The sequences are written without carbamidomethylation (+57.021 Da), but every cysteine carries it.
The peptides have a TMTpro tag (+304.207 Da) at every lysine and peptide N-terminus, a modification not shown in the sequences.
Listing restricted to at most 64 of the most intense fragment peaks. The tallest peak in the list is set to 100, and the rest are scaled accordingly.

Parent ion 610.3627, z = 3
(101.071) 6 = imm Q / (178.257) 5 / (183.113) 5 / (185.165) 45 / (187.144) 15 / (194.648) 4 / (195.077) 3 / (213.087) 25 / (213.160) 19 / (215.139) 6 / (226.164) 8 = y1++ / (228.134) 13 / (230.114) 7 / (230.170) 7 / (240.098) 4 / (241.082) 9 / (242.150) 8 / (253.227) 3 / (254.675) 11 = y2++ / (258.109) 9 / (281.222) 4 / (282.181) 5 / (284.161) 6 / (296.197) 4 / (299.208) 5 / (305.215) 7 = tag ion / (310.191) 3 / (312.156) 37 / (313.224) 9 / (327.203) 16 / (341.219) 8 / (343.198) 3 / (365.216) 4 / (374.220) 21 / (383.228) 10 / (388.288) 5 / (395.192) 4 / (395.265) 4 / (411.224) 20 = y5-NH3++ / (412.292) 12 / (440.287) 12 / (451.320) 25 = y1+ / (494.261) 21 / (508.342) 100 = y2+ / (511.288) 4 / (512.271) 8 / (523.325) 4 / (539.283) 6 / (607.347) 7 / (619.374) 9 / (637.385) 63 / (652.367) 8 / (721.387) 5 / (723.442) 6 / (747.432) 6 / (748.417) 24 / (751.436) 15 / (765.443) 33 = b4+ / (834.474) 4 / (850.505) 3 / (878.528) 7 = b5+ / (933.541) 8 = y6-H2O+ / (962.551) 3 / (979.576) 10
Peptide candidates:
#1 VTLM[+15.9949]LLDQSGK (prob. 0.95)
Molecular formula: C68[13C]14H143N15[15N]4O24S
Monoisotopic mass: 1828.0625 Da
From protein: TNF receptor-associated factor 5 (Traf5, P70191)
Taxon: Mus musculus
Stretches of unproven order: V1-M4, L6-S9

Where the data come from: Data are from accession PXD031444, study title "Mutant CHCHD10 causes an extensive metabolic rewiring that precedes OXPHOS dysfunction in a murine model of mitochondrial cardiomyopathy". Sample species: Mus musculus. The digest was prepared with trypsin. Peptides were fragmented with HCD and the spectra were recorded on Orbitrap Fusion Lumos.